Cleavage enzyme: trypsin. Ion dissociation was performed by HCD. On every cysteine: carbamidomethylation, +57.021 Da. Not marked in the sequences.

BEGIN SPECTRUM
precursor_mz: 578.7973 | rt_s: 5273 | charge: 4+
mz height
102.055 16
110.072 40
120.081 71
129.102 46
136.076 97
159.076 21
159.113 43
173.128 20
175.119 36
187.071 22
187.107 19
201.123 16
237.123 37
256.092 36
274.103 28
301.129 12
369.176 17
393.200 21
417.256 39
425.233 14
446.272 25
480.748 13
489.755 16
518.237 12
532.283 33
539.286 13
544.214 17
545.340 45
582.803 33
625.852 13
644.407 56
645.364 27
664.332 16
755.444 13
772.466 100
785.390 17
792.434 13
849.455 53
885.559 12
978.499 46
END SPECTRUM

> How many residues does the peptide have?
Length: 20 residues.

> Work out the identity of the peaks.
175.119 y1 +R, 417.256 y3 +KN, 532.283 y4 +D, 645.364 y5 +I, 792.434 y6 +F, 849.455 y7 +G, 425.233 y7 2+, 978.499 y8 +E, 489.755 y8 2+, 539.286 y9 2+ +V, 582.803 y10 2+ +S, 664.332 y11 2+ +Y, 785.390 b7, 393.200 b7 2+, 480.748 y8-H2O 2+, 159.076 EG-CO internal, 159.113 SV-CO internal, 173.128 VT-CO internal, 187.071 EG internal, 187.107 SV internal, 201.123 VT internal, 301.129 HY internal, 102.055 imm(E), 110.072 imm(H), 120.081 imm(F), 136.076 imm(Y)

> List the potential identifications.
IKHYAGDVTYSVEGFIDKNR 0.99

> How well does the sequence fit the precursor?
The calculated m/z comes out at 578.7972, for an error of +0.2 ppm.

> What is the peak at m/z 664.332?
The ion at m/z 664.332 is y11 2+, corresponding to the last 11 residues (YSVEGFIDKNR), charge 2+.

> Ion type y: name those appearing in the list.
y1, y3, y4, y5, y6, y7, y8, y9, y10 and y11.